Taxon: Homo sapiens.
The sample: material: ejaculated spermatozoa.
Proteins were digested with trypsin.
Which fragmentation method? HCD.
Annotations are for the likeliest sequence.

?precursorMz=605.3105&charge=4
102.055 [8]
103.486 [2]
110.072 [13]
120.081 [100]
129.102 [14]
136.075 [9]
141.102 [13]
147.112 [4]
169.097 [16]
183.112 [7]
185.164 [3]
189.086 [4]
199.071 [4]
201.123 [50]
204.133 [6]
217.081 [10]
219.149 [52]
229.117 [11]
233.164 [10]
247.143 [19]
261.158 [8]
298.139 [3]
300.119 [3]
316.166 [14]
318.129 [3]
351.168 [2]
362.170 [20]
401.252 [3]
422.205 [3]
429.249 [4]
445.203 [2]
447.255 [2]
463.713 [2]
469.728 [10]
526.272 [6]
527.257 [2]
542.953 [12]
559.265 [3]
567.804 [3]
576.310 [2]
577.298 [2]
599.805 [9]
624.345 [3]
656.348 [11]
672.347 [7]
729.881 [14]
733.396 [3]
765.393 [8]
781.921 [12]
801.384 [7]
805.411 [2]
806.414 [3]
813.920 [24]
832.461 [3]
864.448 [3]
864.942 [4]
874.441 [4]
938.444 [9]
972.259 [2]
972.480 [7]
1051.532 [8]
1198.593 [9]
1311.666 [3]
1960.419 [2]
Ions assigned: 147.112 = y1, 204.133 = y2, 351.168 = y3, 422.205 = y4, 559.265 = y5, 672.347 = y6, 801.384 = y7, 938.444 = y8, 469.728 = y8++, 1051.532 = y9, 526.272 = y9++, 1198.593 = y10, 599.805 = y10++, 1311.666 = y11, 656.348 = y11++, 729.881 = y12++, 765.393 = y13++, 813.920 = y14++, 542.953 = y14+++, 864.448 = y15++, 972.480 = y17++, 247.143 = b2, 362.170 = b3, 129.102 = y1-H2O, 567.804 = y10-CH4SO++, 624.345 = y11-CH4SO++, 733.396 = y13-CH4SO++, 781.921 = y14-CH4SO++, 805.411 = y14-NH3++, 864.942 = b15-H2O++, 219.149 = a2, 141.102 = int PA-CO, 169.097 = int PA, 183.112 = int LS-H2O, 189.086 = int SE-CO, 199.071 = int SE-H2O, 201.123 = int LS, 217.081 = int SE, 229.117 = int DL, 233.164 = int FI-CO, 261.158 = int FI, 300.119 = int SET-H2O, 316.166 = int PAF, 318.129 = int SET, 429.249 = int PAFI, 527.257 = int FLHE, 102.055 = immonium E, 110.072 = immonium H, 120.081 = immonium F
Proposed peptide: FVDLSETPAFIFLHELHAM(+15.99)GK
Reliability: 99%
Modifications: oxidation on M19 | Molecular formula: C113H168N26O31S | Calculated mass: 2417.2090 Da | Source protein: Coiled-coil domain-containing protein 146 (CCDC146, Q8IYE0) | Protein positions: 38-58 | Observed mass: 2417.213 Da